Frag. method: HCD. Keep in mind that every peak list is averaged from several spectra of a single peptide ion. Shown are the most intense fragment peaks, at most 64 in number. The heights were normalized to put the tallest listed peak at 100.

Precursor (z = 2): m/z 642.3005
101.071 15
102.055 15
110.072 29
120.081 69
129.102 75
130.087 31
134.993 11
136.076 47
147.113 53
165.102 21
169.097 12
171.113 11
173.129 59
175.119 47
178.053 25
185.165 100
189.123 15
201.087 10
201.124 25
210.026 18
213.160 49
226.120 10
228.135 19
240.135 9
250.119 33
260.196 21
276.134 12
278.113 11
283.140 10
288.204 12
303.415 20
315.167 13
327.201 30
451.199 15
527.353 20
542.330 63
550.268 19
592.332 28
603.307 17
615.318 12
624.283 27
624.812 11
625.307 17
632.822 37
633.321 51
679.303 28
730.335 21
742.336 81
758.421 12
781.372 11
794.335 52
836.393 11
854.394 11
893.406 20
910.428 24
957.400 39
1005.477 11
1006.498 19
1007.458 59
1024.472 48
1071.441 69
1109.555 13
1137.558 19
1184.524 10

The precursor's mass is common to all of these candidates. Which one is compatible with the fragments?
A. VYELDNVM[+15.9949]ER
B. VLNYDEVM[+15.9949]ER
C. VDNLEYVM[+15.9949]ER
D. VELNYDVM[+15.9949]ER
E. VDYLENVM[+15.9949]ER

B, VLNYDEVM[+15.9949]ER.

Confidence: firm, 99%
Peak annotations:
185.165: a2
1071.441: y8
794.335: y6
213.160: b2
175.119: y1
136.076: immonium Y
957.400: y7
327.201: b3
679.303: y5
730.335: y6-CH4SO
893.406: y7-CH4SO
550.268: y4
451.199: y3
102.055: immonium E
615.318: y5-CH4SO
1184.524: y9